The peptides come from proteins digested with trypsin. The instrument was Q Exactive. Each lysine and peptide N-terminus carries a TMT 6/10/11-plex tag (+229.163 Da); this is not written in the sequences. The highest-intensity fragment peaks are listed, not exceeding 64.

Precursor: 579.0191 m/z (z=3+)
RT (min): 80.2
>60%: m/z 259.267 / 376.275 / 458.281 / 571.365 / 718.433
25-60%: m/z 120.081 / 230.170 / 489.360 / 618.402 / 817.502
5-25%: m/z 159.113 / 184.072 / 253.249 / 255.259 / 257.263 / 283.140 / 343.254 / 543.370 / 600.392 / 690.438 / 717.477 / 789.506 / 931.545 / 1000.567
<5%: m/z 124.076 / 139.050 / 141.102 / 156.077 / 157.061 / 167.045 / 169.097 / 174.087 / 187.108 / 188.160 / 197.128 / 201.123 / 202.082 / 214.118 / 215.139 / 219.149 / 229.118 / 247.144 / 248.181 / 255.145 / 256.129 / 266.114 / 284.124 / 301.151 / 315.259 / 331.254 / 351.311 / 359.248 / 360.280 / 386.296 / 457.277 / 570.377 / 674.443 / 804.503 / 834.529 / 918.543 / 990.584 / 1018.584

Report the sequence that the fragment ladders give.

The precursor ion at m/z 579.0191 carries charge 3+, so its neutral mass is 1734.035 Da.

y series, C-terminal residue first, counted from water plus a proton (19.018):
y1 376.275: +357.257 = K(+229.16)
y2 489.360: +113.085 = L/I
y3 618.402: +129.042 = E
y4 717.477: +99.075 = V
y5 804.503: +87.026 = S
y6 918.543: +114.040 = N
Step from the last y ion to MH+: 816.50 = a gap (residues unknown)

b series read N-terminus first; origin at a proton (1.007):
b1 343.254: +342.247 = L/I with the terminal +229.16
b2 458.281: +115.027 = D
b3 571.365: +113.084 = L/I
b4 718.433: +147.068 = F
b5 817.502: +99.069 = V
b6 931.545: +114.043 = N
b7 1018.584: +87.039 = S

Peptide match LDIFVNSVEIK; calc. mass 1734.033 Da. The ladders do not distinguish L from I.

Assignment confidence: 99%
Peak identities: y1 at 376.275, y2 at 489.360, y3 at 618.402, y4 at 717.477, y5 at 804.503, y6 at 918.543, b1 at 343.254, b2 at 458.281, b3 at 571.365, b4 at 718.433, b5 at 817.502, b6 at 931.545, b7 at 1018.584, y1-NH3 at 359.248, y3-H2O at 600.392, b7-H2O at 1000.567, a1 at 315.259, a3 at 543.370, a4 at 690.438, a5 at 789.506, a7 at 990.584, SV-CO internal at 159.113, SV-H2O internal at 169.097, NS-CO internal at 174.087, NS-H2O internal at 184.072, SV internal at 187.108, DI-CO internal at 201.123, NS internal at 202.082, VN internal at 214.118, FV-CO internal at 219.149, DI internal at 229.118, FV internal at 247.144, VNS-H2O internal at 283.140, VNS internal at 301.151, imm(F) at 120.081, intact tag at 230.170